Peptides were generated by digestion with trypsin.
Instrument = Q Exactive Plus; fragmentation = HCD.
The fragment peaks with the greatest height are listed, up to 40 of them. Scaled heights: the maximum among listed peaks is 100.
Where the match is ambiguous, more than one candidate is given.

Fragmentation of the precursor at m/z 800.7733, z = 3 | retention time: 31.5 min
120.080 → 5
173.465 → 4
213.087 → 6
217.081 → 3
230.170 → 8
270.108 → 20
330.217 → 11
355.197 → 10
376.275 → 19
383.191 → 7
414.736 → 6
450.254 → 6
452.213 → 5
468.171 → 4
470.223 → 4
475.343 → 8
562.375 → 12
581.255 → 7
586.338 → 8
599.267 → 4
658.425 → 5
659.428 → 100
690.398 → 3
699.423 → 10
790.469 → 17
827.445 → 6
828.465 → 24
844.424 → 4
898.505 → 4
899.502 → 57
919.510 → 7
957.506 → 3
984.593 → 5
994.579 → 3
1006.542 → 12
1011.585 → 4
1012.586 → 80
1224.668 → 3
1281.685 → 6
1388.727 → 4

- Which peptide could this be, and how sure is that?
  (tmt)-VQELEALPDGLSEMPSVK(tmt)
Estimated probability: 99%

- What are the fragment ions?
  659.428 (y4) | 1012.586 (b7) | 899.502 (b6) | 828.465 (b5) | 270.108 (internal PDG) | 376.275 (y1) | 790.469 (y5) | 562.375 (y3) | 1006.542 (y7) | 330.217 (y4²⁺) | 699.423 (b4) | 475.343 (y2) | 586.338 (b3) | 230.170 (tag ion) | 383.191 (internal LPDG) | 919.510 (y6) | 213.087 (internal PD) | 1281.685 (b10) | 984.593 (a7) | 1388.727 (y11) | 599.267 (internal PDGLSE) | 470.223 (internal PDGLS) | 1224.668 (b9) | 217.081 (internal SE) | 994.579 (b7-H2O)